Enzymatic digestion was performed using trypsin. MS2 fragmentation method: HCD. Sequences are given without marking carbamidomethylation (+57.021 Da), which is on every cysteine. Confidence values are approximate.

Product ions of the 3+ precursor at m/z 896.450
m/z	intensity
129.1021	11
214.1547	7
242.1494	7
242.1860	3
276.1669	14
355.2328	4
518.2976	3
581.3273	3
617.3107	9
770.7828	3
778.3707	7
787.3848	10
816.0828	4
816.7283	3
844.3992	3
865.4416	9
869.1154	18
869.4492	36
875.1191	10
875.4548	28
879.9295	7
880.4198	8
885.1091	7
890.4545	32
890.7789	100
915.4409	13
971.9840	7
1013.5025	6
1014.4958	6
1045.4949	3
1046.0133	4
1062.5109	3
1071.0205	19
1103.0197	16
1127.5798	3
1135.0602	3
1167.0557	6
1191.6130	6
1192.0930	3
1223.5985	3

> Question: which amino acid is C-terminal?
Arginine, written R.

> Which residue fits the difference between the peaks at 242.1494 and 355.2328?
Here the gap is 113.0834, a match for leucine or isoleucine (L/I) with its residue mass of 113.0841.

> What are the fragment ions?
precursor-NH3^3	890.78
precursor-H2O^3	890.45
precursor-CH4SO^3 M+1	875.45
y19-CH4SO^2	1071.02
y19^2	1103.02
y2	276.17
y16^2	915.44
precursor-CH4SO^3	875.12
y13^2	787.38
y10^2	617.31
y7	865.44
a2	214.15
b2	242.15
y17^2	971.98
y13-H2O^2	778.37
y15^2	879.93
y18-CH4SO^2	1013.50
y20^2	1167.06
b3	355.23
y20-CH4SO^2	1135.06
b5-NH3	581.33
y14^2	844.40
LK internal	242.19
y18^2	1045.49
y21^2	1223.60
y4	518.30

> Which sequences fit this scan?
QLLKDM(ox)LAANPQDRPDAFELETR
Chance of being right: 0.99

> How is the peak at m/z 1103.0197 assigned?
For m/z 1103.0197, the assignment is y19^2: the last 19 residues (DMLAANPQDRPDAFELETR), charge 2+.

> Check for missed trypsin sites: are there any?
The count is 1, after K4.

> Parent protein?
Serine/threonine-protein kinase 35 (STK35, Q8TDR2), residues 504 to 526.